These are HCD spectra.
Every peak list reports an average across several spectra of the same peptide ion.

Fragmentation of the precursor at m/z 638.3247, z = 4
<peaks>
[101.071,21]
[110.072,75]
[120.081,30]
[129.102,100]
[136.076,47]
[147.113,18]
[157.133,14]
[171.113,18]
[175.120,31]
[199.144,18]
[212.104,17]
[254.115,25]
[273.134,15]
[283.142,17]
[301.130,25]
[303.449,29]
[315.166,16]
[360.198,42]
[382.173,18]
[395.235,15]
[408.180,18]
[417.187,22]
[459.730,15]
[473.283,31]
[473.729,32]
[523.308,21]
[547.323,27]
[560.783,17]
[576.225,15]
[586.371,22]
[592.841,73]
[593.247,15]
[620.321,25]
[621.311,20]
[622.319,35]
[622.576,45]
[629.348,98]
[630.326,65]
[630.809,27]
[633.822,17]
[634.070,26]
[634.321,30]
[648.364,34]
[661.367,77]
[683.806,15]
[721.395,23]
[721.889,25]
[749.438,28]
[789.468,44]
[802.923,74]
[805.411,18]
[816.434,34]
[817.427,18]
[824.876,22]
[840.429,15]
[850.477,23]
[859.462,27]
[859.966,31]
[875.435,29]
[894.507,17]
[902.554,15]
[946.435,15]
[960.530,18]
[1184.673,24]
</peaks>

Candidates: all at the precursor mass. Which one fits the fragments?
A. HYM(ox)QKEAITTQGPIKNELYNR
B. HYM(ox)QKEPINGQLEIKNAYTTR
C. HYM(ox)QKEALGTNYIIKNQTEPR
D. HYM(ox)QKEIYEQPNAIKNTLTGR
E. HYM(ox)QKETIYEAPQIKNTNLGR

D, HYM(ox)QKEIYEQPNAIKNTLTGR.

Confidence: 0.99
Identified fragments: y6 (661.367) | Imm-H (110.072) | y14^2 (802.923) | y11^2 (592.841) | Imm-Y (136.076) | precursor-64^4 13C (622.576) | y7 (789.468) | precursor-64^4 (622.319) | y12-17^2 (648.364) | b7^2 (473.729) | y15^2 13C (859.966) | y1 (175.120) | precursor-17^4 13C (634.321) | y5 (547.323) | y15^2 (859.462) | precursor-17^4 (634.070) | y13^2 13C (721.889) | b2 (301.130) | y11 (1184.673) | y13^2 (721.395) | y15-18^2 (850.477) | b6^2 (417.187) | b13^2 (824.876) | Imm-Q (101.071) | b6-18^2 (408.180) | precursor-18^4 (633.822) | int(PNA) (283.142) | int(PN) (212.104) | b10^2 (683.806) | y8 (902.554) | y7^2 (395.235) | a2 (273.134) | b4 (576.225) | b7 (946.435)